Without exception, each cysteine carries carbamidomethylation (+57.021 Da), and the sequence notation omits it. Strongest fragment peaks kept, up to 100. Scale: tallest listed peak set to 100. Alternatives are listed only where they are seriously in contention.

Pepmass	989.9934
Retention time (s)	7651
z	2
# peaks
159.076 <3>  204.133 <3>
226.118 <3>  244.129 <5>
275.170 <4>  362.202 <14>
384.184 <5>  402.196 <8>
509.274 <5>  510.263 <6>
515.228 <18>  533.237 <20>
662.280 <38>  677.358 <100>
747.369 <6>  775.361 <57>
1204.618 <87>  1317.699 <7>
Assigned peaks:
ion	m/z
y2	204.133
y3	275.170
y4	362.202
y5	509.274
y7	677.358
y12	1204.618
y13	1317.699
b2	159.076
b4	402.196
b5	533.237
b6	662.280
b7	775.361
b4-18	384.184
b5-18	515.228
a7	747.369
int DK	244.129
ID: TGDKMEIPETTVPAFSAGK - 0.99
Theoretical neutral mass: 1977.9717 Da; Error: +0.3 ppm; Matched intensity: 98%; Bond coverage: 10 of 18

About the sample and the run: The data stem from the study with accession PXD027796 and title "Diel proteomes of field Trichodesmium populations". Conditions of this sample: organism: Trichodesmium; material: colonies of mixed morphology; setting: open ocean surface, subtropical Atlantic; extract: SDS protein extract, tryptic digest. For digestion, trypsin was used. MS instrument: Q Exactive HF.